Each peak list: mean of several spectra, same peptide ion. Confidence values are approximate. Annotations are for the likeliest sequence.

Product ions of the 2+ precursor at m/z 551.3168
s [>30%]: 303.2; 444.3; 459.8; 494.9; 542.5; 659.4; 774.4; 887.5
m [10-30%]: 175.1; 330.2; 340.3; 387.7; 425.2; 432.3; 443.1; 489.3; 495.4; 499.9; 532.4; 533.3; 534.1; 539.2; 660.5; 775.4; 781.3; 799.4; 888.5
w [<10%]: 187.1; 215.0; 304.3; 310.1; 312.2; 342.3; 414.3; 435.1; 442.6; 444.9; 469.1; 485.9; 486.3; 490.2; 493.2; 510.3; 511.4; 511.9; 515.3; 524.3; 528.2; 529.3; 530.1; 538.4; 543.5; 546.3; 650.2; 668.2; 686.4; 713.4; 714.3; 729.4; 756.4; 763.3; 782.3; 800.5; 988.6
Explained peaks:
* 175.1 = y1 +R
* 303.2 = y2 +K
* 432.3 = y3 +E
* 489.3 = y4 +G
* 546.3 = y5 +G
* 659.4 = y6 +L
* 330.2 = y6²⁺
* 774.4 = y7 +D
* 387.7 = y7²⁺
* 887.5 = y8 +L
* 444.3 = y8²⁺
* 988.6 = y9 +T
* 494.9 = y9²⁺
* 215.0 = b2 +LT
* 443.1 = b4 +LD
* 799.4 = b8
* 414.3 = y3-H2O
* 529.3 = y5-NH3
* 756.4 = y7-H2O
* 425.2 = b4-H2O
* 538.4 = b5-H2O
* 781.3 = b8-H2O
* 187.1 = a2
* 542.5 = precursor-H2O²⁺
* 490.2 = y4 M+1
* 660.5 = y6 M+1
* 775.4 = y7 M+1
* 782.3 = b8-H2O M+1
* 800.5 = b8 M+1
* 888.5 = y8 M+1
Proposed peptide: LTLDLGGEKR
Match probability: 0.99
Modifications: none
Formula: C47H84N14O16
Calculated mass: 1100.6190 Da
Intensity explained: 71%
Source protein: Methionine--tRNA ligase (metG, P00959)
Residues: 601-610
Residues whose order the peaks leave open: none

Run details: Taxon: Escherichia coli. Fragmented by CID. Fragment tolerance: 0.5 m/z.